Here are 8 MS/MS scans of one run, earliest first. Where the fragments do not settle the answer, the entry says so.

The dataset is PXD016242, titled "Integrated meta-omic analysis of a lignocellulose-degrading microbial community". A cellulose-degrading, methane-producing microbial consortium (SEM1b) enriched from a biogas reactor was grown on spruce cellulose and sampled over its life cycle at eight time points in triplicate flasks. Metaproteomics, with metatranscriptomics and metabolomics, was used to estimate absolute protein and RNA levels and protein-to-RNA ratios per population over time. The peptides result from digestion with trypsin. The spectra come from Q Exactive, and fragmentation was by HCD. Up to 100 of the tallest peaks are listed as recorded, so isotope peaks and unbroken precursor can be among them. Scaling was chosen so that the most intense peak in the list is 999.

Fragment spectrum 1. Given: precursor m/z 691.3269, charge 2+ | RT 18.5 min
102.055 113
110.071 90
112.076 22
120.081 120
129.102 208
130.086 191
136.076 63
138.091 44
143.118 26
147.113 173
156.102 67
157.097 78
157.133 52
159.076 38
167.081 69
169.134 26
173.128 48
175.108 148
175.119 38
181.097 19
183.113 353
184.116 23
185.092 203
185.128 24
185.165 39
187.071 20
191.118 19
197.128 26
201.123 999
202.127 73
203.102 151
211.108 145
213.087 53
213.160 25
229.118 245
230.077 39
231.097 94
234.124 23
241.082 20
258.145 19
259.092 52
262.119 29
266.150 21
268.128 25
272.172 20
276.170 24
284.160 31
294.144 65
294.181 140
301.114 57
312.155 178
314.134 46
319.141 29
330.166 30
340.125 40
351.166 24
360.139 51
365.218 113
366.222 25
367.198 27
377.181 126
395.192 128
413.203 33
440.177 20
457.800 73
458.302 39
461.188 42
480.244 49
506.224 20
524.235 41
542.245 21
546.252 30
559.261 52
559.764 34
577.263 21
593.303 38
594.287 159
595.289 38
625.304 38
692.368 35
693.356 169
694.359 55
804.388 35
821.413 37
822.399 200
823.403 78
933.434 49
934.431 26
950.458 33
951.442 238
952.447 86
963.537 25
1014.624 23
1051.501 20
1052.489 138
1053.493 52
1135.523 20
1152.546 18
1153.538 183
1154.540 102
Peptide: EVTTEEVNN(deam)AFK (fairly high, 95%)
Chemical formula: C59H92N14O24
Share of listed intensity explained: 70%
Labelled peaks: 147.113 y1, 294.181 y2, 365.218 y3, 480.244 y4, 594.287 y5, 693.356 y6, 822.399 y7, 951.442 y8, 1052.489 y9, 1153.538 y10, 229.118 b2, 330.166 b3, 129.102 y1-H2O, 130.086 y1-NH3, 276.170 y2-H2O, 804.388 y7-H2O, 933.434 y8-H2O, 1135.523 y10-H2O, 211.108 b2-H2O, 312.155 b3-H2O, 413.203 b4-H2O, 542.245 b5-H2O, 102.055 a1, 201.123 a2, 159.076 N(deam)A-CO internal, 175.108 TT-CO internal, 185.092 TT-H2O internal, 187.071 N(deam)A internal, 203.102 TT internal, 213.087 TE-H2O internal, 230.077 NN(deam) internal, 231.097 TE internal, 241.082 EE-H2O internal, 259.092 EE internal, 301.114 NN(deam)A internal, 360.139 TEE internal, 461.188 TTEE internal, 120.081 Imm-F, 202.127 a2 isotope, 366.222 y3 isotope, 595.289 y5 isotope, 694.359 y6 isotope, 823.403 y7 isotope, 934.431 y8-H2O isotope, 952.447 y8 isotope, 1053.493 y9 isotope, 1154.540 y10 isotope

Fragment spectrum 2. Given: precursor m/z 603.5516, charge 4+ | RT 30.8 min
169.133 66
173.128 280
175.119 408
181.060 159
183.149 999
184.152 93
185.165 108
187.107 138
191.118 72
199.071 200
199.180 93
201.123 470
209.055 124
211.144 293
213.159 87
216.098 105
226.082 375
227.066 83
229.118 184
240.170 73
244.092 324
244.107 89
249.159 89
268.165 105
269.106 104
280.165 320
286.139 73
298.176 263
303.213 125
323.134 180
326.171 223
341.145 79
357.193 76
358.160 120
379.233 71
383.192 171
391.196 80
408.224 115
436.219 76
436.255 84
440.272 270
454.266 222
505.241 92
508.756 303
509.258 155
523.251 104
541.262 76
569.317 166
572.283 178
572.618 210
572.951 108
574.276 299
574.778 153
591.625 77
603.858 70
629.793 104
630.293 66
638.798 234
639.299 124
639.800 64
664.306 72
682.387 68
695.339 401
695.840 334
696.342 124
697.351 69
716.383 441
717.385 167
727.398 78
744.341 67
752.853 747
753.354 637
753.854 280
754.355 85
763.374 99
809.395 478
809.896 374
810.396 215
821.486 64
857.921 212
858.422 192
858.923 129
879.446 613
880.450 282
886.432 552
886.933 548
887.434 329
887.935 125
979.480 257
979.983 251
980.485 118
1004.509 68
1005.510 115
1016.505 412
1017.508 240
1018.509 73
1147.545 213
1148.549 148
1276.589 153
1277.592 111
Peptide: ENPISVGPLDLQ(deam)MHYFEHKR (high, 99%)
Chemical formula: C108H163N29O32S
Share of listed intensity explained: 88%
Labelled peaks: 175.119 y1, 303.213 y2, 440.272 y3, 569.317 y4, 716.383 y5, 879.446 y6, 1016.505 y7, 508.756 y7++, 1147.545 y8, 574.276 y8++, 1276.589 y9, 638.798 y9++, 695.339 y10++, 752.853 y11++, 809.395 y12++, 857.921 y13++, 572.283 y13+++, 886.432 y14++, 979.480 y16++, 244.092 b2, 341.145 b3, 541.262 b5, 629.793 y9-H2O++, 744.341 y11-NH3++, 226.082 b2-H2O, 227.066 b2-NH3, 323.134 b3-H2O, 436.219 b4-H2O, 523.251 b5-H2O, 1004.509 b10-H2O, 216.098 a2, 173.128 IS-CO internal, 183.149 PI-CO internal, 187.107 SV internal, 201.123 IS internal, 211.144 PI internal, 229.118 LD internal, 268.165 GPL internal, 269.106 MH internal, 280.165 PIS-H2O internal, 298.176 PIS internal, 326.171 PLD internal, 358.160 DLQ(deam) internal, 383.192 GPLD internal, 454.266 PISVG internal, 184.152 PI-CO internal isotope, 509.258 y7++ isotope, 572.618 y13+++ isotope, 572.951 y13+++ 2nd isotope, 574.778 y8++ isotope, 630.293 y9-H2O++ isotope, 639.299 y9++ isotope, 639.800 y9++ 2nd isotope, 695.840 y10++ isotope, 696.342 y10++ 2nd isotope, 717.385 y5 isotope, 753.354 y11++ isotope, 753.854 y11++ 2nd isotope, 754.355 y11++ 3rd isotope, 809.896 y12++ isotope, 810.396 y12++ 2nd isotope, 858.422 y13++ isotope, 858.923 y13++ 2nd isotope, 880.450 y6 isotope, 886.933 y14++ isotope, 887.434 y14++ 2nd isotope, 887.935 y14++ 3rd isotope, 979.983 y16++ isotope, 980.485 y16++ 2nd isotope, 1017.508 y7 isotope, 1018.509 y7 2nd isotope, 1148.549 y8 isotope, 1277.592 y9 isotope

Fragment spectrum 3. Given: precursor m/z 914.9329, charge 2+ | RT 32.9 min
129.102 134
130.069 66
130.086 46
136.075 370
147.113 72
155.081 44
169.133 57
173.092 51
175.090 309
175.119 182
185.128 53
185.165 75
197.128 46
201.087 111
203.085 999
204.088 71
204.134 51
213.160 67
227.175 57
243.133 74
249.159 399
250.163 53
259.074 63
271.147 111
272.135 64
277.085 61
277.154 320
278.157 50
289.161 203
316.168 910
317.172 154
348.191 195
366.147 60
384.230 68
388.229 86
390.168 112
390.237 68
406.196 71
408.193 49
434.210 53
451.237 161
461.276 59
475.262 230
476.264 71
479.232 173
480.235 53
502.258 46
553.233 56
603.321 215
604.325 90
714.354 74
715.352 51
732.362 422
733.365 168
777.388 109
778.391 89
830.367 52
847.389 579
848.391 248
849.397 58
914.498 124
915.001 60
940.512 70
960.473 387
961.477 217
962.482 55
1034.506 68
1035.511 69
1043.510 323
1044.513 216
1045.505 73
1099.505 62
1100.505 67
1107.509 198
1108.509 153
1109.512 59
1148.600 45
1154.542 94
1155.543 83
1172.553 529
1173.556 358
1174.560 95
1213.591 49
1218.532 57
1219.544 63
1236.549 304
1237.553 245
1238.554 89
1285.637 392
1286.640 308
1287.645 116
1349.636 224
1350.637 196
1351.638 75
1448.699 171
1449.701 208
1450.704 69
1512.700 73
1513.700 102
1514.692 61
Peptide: MALYLEM(ox)IDEQSVNR selected as M+1 (high, 99%)
Chemical formula: C77H126N20O27S2
Share of listed intensity explained: 85%
Labelled peaks: 175.119 y1, 289.161 y2, 388.229 y3, 475.262 y4, 603.321 y5, 732.362 y6, 847.389 y7, 960.473 y8, 1107.509 y9, 1236.549 y10, 1349.636 y11, 1512.700 y12, 203.085 b2, 316.168 b3, 479.232 b4, 272.135 y2-NH3, 714.354 y6-H2O, 830.367 y7-NH3, 1043.510 y9-CH4SO, 1172.553 y10-CH4SO, 1218.532 y10-H2O, 1285.637 y11-CH4SO, 1448.699 y12-CH4SO, 175.090 a2, 451.237 a4, 185.128 AL internal, 243.133 LE internal, 249.159 LY-CO internal, 259.074 EM(ox)-H2O internal, 277.085 EM(ox) internal, 277.154 LY internal, 348.191 ALY internal, 390.168 LEM(ox) internal, 390.237 LYL internal, 406.196 YLE internal, 461.276 ALYL internal, 553.233 YLEM(ox) internal, 136.075 Imm-Y, 204.088 b2 isotope, 250.163 LY-CO internal isotope, 278.157 LY internal isotope, 317.172 b3 isotope, 476.264 y4 isotope, 480.235 b4 isotope, 604.325 y5 isotope, 715.352 y6-H2O isotope, 733.365 y6 isotope, 848.391 y7 isotope, 849.397 y7 2nd isotope, 961.477 y8 isotope, 962.482 y8 2nd isotope, 1044.513 y9-CH4SO isotope, 1108.509 y9 isotope, 1109.512 y9 2nd isotope, 1173.556 y10-CH4SO isotope, 1174.560 y10-CH4SO 2nd isotope, 1219.544 y10-H2O isotope, 1237.553 y10 isotope, 1238.554 y10 2nd isotope, 1286.640 y11-CH4SO isotope, 1287.645 y11-CH4SO 2nd isotope, 1350.637 y11 isotope, 1351.638 y11 2nd isotope, 1449.701 y12-CH4SO isotope, 1450.704 y12-CH4SO 2nd isotope, 1513.700 y12 isotope, 1514.692 y12 2nd isotope

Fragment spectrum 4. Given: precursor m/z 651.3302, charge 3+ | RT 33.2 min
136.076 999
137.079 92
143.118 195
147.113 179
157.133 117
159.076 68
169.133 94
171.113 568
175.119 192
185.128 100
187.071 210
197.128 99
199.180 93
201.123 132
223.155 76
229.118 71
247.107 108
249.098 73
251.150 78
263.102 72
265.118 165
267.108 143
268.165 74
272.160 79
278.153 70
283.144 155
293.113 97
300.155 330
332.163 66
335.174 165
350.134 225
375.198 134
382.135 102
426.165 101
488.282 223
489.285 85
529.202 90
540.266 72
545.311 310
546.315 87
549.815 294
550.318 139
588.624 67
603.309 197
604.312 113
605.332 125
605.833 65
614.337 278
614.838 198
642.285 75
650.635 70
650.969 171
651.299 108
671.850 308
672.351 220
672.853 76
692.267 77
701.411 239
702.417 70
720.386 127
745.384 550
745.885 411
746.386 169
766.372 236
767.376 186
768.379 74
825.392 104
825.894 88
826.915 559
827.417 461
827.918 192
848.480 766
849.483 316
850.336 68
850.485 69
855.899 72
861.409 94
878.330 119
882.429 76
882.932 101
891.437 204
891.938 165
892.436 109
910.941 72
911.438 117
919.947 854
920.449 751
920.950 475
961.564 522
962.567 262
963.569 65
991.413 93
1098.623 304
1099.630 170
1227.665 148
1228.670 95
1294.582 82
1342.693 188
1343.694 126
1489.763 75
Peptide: LGEYFKKNIFEPLGMK + a potassium ion in place of a proton (+37.956 Da) (site open) (fairly high, 90%)
Labelled peaks: 147.113 y1, 278.153 y2, 335.174 y3, 545.311 y5, 1342.693 y11, 671.850 y11++, 1489.763 y12, 745.384 y12++, 826.915 y13++, 891.437 y14++, 919.947 y15++, 171.113 b2, 300.155 b3, 882.429 y14-H2O++, 910.941 y15-H2O++, 911.438 y15-NH3++, 143.118 a2, 272.160 a3, 159.076 GE-CO internal, 187.071 GE internal, 265.118 EY-CO internal, 268.165 PLG internal, 293.113 EY internal, 350.134 GEY internal, 136.076 Imm-Y, 137.079 Imm-Y isotope, 546.315 y5 isotope, 672.351 y11++ isotope, 672.853 y11++ 2nd isotope, 745.885 y12++ isotope, 746.386 y12++ 2nd isotope, 827.417 y13++ isotope, 827.918 y13++ 2nd isotope, 882.932 y14-H2O++ isotope, 891.938 y14++ isotope, 892.436 y14++ 2nd isotope, 920.449 y15++ isotope, 920.950 y15++ 2nd isotope, 1343.694 y11 isotope

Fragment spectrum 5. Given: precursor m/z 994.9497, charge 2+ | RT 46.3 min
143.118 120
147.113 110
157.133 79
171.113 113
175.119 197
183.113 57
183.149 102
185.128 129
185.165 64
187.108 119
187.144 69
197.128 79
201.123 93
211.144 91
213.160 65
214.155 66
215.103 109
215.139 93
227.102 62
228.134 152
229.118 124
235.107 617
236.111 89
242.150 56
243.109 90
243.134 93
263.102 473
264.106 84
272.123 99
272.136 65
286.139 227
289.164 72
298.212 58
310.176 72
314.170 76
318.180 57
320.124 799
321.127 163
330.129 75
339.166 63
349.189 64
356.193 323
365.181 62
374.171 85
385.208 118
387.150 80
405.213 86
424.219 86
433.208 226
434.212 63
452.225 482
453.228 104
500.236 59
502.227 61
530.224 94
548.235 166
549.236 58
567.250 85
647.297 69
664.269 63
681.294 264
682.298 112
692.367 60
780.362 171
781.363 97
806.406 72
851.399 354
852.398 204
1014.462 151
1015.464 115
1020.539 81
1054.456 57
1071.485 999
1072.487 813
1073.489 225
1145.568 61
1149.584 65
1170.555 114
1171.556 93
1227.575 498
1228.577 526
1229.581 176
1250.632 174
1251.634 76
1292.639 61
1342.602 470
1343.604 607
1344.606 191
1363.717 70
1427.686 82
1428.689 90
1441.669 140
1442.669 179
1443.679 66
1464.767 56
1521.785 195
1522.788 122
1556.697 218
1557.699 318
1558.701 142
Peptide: DFGLDVDGVGYAVNDYNR (medium, 75%); another sequence or form (very low, 25%)
Labelled peaks: 175.119 y1, 289.164 y2, 452.225 y3, 567.250 y4, 681.294 y5, 780.362 y6, 851.399 y7, 1014.462 y8, 1071.485 y9, 1170.555 y10, 1227.575 y11, 1342.602 y12, 1441.669 y13, 1556.697 y14, 263.102 b2, 320.124 b3, 433.208 b4, 548.235 b5, 647.297 b6, 272.136 y2-NH3, 434.212 y3-H2O, 664.269 y5-NH3, 1054.456 y9-NH3, 530.224 b5-H2O, 235.107 a2, 405.213 a4, 143.118 GL-CO internal, 171.113 GL internal, 187.108 DV-CO internal, 201.123 LD-CO internal, 215.103 DV internal, 229.118 LD internal, 272.123 VDG internal, 286.139 GLD internal, 318.180 FGL internal, 330.129 DVD internal, 385.208 GLDV internal, 387.150 DVDG internal, 236.111 a2 isotope, 264.106 b2 isotope, 321.127 b3 isotope, 453.228 y3 isotope, 549.236 b5 isotope, 682.298 y5 isotope, 781.363 y6 isotope, 852.398 y7 isotope, 1015.464 y8 isotope, 1072.487 y9 isotope, 1073.489 y9 2nd isotope, 1171.556 y10 isotope, 1228.577 y11 isotope, 1229.581 y11 2nd isotope, 1343.604 y12 isotope, 1344.606 y12 2nd isotope, 1442.669 y13 isotope, 1443.679 y13 2nd isotope, 1557.699 y14 isotope, 1558.701 y14 2nd isotope

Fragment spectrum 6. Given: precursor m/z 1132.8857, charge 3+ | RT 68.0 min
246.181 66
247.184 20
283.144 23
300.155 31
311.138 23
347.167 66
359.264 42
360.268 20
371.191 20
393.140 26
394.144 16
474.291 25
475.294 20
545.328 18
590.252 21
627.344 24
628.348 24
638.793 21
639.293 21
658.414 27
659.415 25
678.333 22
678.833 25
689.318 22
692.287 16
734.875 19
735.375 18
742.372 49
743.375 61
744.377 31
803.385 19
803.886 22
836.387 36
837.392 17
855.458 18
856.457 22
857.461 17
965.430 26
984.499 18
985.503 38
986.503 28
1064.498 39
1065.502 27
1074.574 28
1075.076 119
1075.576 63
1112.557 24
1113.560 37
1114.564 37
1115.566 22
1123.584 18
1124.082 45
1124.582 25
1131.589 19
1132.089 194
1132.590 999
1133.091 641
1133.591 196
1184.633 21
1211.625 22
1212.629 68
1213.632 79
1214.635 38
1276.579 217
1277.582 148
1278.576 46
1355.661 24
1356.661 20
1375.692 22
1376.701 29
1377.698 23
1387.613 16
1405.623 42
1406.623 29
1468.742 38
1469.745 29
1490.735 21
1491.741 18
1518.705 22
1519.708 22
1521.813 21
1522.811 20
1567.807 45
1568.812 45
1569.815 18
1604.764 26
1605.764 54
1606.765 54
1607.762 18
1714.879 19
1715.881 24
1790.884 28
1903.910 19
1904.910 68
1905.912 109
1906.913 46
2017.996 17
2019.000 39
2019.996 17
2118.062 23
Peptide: ALADAISALNHYDLVFYLEPDVEFVQDGDR selected as M+1 (high, 98%)
Chemical formula: C154H227N37O50
Share of listed intensity explained: 23%
Labelled peaks: 347.167 y3, 590.252 y5, 689.318 y6, 836.387 y7, 965.430 y8, 1064.498 y9, 1276.579 y11, 638.793 y11++, 1405.623 y12, 1518.705 y13, 371.191 b4, 1355.661 b13, 678.333 b13++, 1468.742 b14, 734.875 b14++, 1567.807 b15, 1714.879 b16, 1387.613 y12-H2O, 300.155 LAD internal, 639.293 y11++ isotope, 678.833 b13++ isotope, 735.375 b14++ isotope, 837.392 y7 isotope, 1065.502 y9 isotope, 1277.582 y11 isotope, 1278.576 y11 2nd isotope, 1356.661 b13 isotope, 1406.623 y12 isotope, 1469.745 b14 isotope, 1519.708 y13 isotope, 1568.812 b15 isotope, 1569.815 b15 2nd isotope, 1715.881 b16 isotope

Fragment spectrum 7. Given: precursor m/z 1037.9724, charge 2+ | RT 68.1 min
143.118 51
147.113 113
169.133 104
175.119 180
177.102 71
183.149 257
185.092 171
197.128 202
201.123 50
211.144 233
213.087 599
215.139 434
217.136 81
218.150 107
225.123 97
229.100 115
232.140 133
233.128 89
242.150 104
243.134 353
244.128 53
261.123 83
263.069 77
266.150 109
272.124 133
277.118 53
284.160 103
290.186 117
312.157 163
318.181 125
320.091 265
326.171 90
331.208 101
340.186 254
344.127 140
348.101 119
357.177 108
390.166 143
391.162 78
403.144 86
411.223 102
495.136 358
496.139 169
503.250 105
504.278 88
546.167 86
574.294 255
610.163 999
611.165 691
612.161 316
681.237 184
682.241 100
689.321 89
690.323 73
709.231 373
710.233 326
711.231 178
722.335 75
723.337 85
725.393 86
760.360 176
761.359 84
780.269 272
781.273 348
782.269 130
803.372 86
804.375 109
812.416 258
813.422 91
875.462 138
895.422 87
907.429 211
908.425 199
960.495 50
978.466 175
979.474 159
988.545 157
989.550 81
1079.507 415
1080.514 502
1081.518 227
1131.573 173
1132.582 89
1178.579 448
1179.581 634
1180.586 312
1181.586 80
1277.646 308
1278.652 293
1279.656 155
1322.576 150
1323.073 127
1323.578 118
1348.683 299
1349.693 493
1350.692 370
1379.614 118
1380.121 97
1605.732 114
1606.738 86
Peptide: C(cam)FGM(ox)DVAVVTAFADNEVGR selected as M+1 (high, 99%)
Chemical formula: C88H136N24O30S2
Share of listed intensity explained: 33%
Labelled peaks: 175.119 y1, 232.140 y2, 331.208 y3, 574.294 y5, 689.321 y6, 760.360 y7, 907.429 y8, 978.466 y9, 1079.507 y10, 1178.579 y11, 1277.646 y12, 1348.683 y13, 690.323 y6 isotope, 761.359 y7 isotope, 908.425 y8 isotope, 979.474 y9 isotope, 1080.514 y10 isotope, 1081.518 y10 2nd isotope, 1179.581 y11 isotope, 1180.586 y11 2nd isotope, 1181.586 y11 3rd isotope, 1278.652 y12 isotope, 1279.656 y12 2nd isotope, 1349.693 y13 isotope, 1350.692 y13 2nd isotope

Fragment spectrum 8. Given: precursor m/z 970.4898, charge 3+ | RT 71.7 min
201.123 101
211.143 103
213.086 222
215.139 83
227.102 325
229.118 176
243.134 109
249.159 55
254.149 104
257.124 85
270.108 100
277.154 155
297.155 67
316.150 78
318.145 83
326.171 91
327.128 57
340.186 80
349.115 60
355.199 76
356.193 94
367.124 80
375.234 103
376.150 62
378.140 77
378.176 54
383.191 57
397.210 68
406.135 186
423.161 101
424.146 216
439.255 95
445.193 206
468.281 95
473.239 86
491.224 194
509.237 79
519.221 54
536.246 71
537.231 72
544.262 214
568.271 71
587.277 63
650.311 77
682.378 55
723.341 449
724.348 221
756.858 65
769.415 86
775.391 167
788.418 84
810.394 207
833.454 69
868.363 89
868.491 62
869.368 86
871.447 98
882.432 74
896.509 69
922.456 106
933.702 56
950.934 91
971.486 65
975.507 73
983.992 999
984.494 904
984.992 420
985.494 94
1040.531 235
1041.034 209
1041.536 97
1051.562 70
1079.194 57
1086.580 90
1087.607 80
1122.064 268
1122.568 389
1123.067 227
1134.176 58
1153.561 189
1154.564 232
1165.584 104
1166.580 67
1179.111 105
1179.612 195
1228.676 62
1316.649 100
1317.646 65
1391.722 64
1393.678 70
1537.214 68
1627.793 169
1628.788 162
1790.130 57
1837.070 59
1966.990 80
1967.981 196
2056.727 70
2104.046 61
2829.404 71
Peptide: GNGPDLIYLPELSFDIDKFVE(cam)DVTR (very low, 25%); GNGPDLIYLPELSFDIDKFVED(cam)VTR (very low, 15%); another sequence or form (low, 60%)
The fragments leave the site open.
Labelled peaks (top candidate): 375.234 y3, 775.391 y6, 922.456 y7, 1165.584 y9, 1393.678 y11, 1627.793 y13, 1966.990 y16, 983.992 y16++, 1122.064 y18++, 1040.531 b10, 473.239 y4-NH3, 423.161 b5-H2O, 424.146 b5-NH3, 536.246 b6-H2O, 537.231 b6-NH3, 650.311 b7-NH3, 270.108 GPD internal, 316.150 DVT internal, 326.171 PDL internal, 340.186 LPE internal, 383.191 GPDL internal, 439.255 PDLI internal, 984.494 y16++ isotope, 984.992 y16++ 2nd isotope, 985.494 y16++ 3rd isotope, 1041.536 b10 isotope, 1122.568 y18++ isotope, 1123.067 y18++ 2nd isotope, 1166.580 y9 isotope, 1628.788 y13 isotope